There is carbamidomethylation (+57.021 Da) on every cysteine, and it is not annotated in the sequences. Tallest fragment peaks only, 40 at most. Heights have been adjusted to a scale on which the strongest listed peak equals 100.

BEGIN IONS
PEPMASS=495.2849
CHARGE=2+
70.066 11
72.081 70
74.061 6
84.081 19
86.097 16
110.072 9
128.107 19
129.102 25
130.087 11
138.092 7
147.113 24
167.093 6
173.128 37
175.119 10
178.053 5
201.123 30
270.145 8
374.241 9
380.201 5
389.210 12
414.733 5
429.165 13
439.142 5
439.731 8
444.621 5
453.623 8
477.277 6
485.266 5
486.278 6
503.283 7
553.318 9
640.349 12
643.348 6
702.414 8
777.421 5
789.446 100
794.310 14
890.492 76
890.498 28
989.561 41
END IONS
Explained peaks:
y1	147.113
y3	374.241
y4	503.283
y6	702.414
y7	789.446
y8	890.492
b2	201.123
y1-H2O	129.102
y1-NH3	130.087
b3-H2O	270.145
a2	173.128
p-H2O^2	486.278
p	989.561
V immonium	72.081
T immonium	74.061
K-NH3 immonium	84.081
L/I immonium	86.097
Putative peptide: VTSAKENIK
Certainty: 0.99
Mods: none; Monoisotopic mass: 988.5553 Da; Mass error: -0.1 ppm; Observed mass: 988.555 Da; Order not fixed by the main ion series: A4-K5, N7-I8

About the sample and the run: Species of origin: Flavobacterium johnsoniae. The sample: strain: CJ1827 (streptomycin-resistant derivative of ATCC 17061); material: cell lysate; medium: Casitone Yeast Extract (CYE); extract: anti-GFP co-immunoprecipitation after DSSO cross-linking. The proteins had been digested by trypsin. MS instrument: Q Exactive Plus. These are deconvoluted peaks, so an ion of higher charge, the precursor included, can appear at its 1+ m/z.